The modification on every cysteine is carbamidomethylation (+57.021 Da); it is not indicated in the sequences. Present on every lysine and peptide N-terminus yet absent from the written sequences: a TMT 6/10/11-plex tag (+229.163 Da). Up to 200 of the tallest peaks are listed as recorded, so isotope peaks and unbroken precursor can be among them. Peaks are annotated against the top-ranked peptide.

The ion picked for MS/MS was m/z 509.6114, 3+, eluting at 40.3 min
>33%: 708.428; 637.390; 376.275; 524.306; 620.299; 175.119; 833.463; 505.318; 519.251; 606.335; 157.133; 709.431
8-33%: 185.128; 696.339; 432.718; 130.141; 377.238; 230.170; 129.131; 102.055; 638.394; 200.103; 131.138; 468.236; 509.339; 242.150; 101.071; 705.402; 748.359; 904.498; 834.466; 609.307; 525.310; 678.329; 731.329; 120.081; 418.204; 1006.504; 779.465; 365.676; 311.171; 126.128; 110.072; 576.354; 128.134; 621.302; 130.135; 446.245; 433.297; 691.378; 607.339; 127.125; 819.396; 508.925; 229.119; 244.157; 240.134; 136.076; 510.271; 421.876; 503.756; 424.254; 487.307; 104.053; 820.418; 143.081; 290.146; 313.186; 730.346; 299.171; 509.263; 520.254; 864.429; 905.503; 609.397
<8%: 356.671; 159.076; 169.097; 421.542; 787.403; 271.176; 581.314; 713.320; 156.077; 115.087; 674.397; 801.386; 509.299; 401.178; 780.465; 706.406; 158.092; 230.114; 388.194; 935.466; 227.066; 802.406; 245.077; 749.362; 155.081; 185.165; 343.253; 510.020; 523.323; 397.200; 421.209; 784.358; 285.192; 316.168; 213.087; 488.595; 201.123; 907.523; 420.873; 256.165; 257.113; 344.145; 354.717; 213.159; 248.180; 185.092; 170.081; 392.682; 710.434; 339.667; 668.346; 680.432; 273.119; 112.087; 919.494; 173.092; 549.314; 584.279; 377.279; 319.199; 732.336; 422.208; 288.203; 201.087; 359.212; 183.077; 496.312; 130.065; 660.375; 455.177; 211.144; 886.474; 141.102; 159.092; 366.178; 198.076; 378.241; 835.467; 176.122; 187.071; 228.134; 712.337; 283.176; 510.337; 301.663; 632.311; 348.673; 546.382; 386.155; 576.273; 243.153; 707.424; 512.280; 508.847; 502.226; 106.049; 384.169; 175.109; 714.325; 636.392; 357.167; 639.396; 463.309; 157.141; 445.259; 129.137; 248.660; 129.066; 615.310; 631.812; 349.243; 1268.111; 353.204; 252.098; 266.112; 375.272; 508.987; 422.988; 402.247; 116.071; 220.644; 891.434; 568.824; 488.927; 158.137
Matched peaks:
175.119,y1
290.146,y2
418.204,y3
519.251,y4
620.299,y5
748.359,y6
819.396,y7
377.238,b1
524.306,b2
637.390,b3
708.428,b4
779.465,b5
907.523,b6
158.092,y1-NH3
273.119,y2-NH3
401.178,y3-NH3
502.226,y4-NH3
730.346,y6-H2O
731.329,y6-NH3
365.676,y6-H2O 2+
801.386,y7-H2O
349.243,a1
496.312,a2
609.397,a3
680.432,a4
256.165,internal LAA
101.071,Q immonium
112.087,R-NH3 immonium
120.081,F immonium
230.170,tag ion
126.128,tag reporter
127.125,tag reporter
128.134,tag reporter
129.131,tag reporter
129.137,tag reporter
130.135,tag reporter
130.141,tag reporter
131.138,tag reporter
176.122,y1 iso1
366.178,y6-H2O 2+ iso1
378.241,b1 iso1
520.254,y4 iso1
525.310,b2 iso1
621.302,y5 iso1
638.394,b3 iso1
639.396,b3 iso2
709.431,b4 iso1
710.434,b4 iso2
732.336,y6-NH3 iso1
749.362,y6 iso1
780.465,b5 iso1
Hits: {"FFLAAQTTQDR": "confident"}
PTMs: only the fixed ones
Molecular formula: C66[13C]4H108N17[15N]O20
Theoretical neutral mass: 1525.8092 Da
Mass error: +2.1 ppm
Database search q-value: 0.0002
Source protein: 4-hydroxy-3-methylbut-2-enyl diphosphate reductase (ispH, A0ABX6NL49)
Precursor neutral mass: 1525.812 Da
Order not fixed by the main ion series: none
Probable second peptide in the scan: ESYSPAAAIVEDAEK, 4+, precursor 510.27. Ions: y1 376.275, b2 446.245, y2 505.318, y3 576.354, b3 609.307, y4 691.378, b4 696.339, b6 864.429, y6 919.494, b7 935.466, b8 1006.504

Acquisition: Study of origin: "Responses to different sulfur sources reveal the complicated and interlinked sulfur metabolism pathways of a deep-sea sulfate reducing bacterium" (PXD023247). The material is from Oceanidesulfovibrio marinus. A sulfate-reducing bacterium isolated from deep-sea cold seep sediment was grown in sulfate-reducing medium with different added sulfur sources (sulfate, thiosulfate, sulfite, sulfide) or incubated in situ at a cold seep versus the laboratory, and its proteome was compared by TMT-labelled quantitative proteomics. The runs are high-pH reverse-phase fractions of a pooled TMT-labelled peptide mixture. Sample details: run type: fraction series; strain: CS1; material: cells. Digestion: trypsin. These are HCD spectra acquired on Q Exactive Plus.